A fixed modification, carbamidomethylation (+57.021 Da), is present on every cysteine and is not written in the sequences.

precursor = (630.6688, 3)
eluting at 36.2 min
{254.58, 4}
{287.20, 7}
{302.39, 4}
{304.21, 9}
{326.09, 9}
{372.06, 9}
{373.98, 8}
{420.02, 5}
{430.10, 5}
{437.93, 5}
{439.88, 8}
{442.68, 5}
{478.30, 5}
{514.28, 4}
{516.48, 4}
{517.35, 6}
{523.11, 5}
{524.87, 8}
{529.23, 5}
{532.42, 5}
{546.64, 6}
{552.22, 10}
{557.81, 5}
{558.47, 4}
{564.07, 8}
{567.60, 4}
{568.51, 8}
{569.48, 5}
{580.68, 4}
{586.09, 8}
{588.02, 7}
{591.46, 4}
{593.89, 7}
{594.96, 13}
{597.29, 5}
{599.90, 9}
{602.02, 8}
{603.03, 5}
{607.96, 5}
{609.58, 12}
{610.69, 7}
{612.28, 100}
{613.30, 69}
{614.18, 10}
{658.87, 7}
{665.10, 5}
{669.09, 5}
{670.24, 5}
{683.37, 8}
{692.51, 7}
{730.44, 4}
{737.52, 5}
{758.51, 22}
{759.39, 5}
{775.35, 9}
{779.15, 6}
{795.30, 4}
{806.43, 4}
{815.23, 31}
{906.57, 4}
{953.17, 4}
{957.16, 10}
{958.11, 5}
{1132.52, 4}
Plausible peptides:
#1 TKEAQLSPEQILEFEK, probability 0.90
PTMs: none | Chemical formula: C84H136N20O29 | Explained intensity: 8% | Cleavages seen: 4 of 15 | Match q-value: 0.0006 | Species: Trichococcus patagoniensis | Neutral mass: 1888.985 Da | Order not fixed by the main ion series: T1-A4, Q5-S7, P8-E9, Q10-L12, E13-K16
Annotation:
{254.58, 4} ?
{287.20, 7} ?
{302.39, 4} ?
{304.21, 9} ?
{326.09, 9} ?
{372.06, 9} ?
{373.98, 8} ?
{420.02, 5} ?
{430.10, 5} b4
{437.93, 5} ?
{439.88, 8} ?
{442.68, 5} ?
{478.30, 5} ?
{514.28, 4} ?
{516.48, 4} ?
{517.35, 6} ?
{523.11, 5} ?
{524.87, 8} ?
{529.23, 5} ?
{532.42, 5} ?
{546.64, 6} ?
{552.22, 10} y4
{557.81, 5} ?
{558.47, 4} ?
{564.07, 8} ?
{567.60, 4} ?
{568.51, 8} ?
{569.48, 5} ?
{580.68, 4} ?
{586.09, 8} ?
{588.02, 7} ?
{591.46, 4} ?
{593.89, 7} ?
{594.96, 13} ?
{597.29, 5} ?
{599.90, 9} ?
{602.02, 8} ?
{603.03, 5} ?
{607.96, 5} ?
{609.58, 12} ?
{610.69, 7} ?
{612.28, 100} ?
{613.30, 69} ?
{614.18, 10} ?
{658.87, 7} ?
{665.10, 5} ?
{669.09, 5} ?
{670.24, 5} ?
{683.37, 8} ?
{692.51, 7} ?
{730.44, 4} ?
{737.52, 5} ?
{758.51, 22} b7
{759.39, 5} b7 iso1
{775.35, 9} ?
{779.15, 6} ?
{795.30, 4} ?
{806.43, 4} ?
{815.23, 31} ?
{906.57, 4} y7
{953.17, 4} ?
{957.16, 10} ?
{958.11, 5} ?
{1132.52, 4} y9

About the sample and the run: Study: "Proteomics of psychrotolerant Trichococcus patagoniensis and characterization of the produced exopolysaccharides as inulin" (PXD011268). Material from Trichococcus patagoniensis was analysed. Cells lysed by French press; 40 µg protein run briefly on SDS gel, Coomassie stained, reduced and carbamidomethylated, cut into 4 slices, in-gel trypsin digestion; nanoLC–LTQ-Orbitrap XL MS/MS. Experimental condition: strain: DSM 18806T; material: cells; treatment: growth at 30 °C; extract: French press lysate, in-gel tryptic digest; fraction: gel slice a. Proteolysis was carried out with trypsin. MS/MS fragmentation: CID. Fragment tolerance: 0.5 m/z.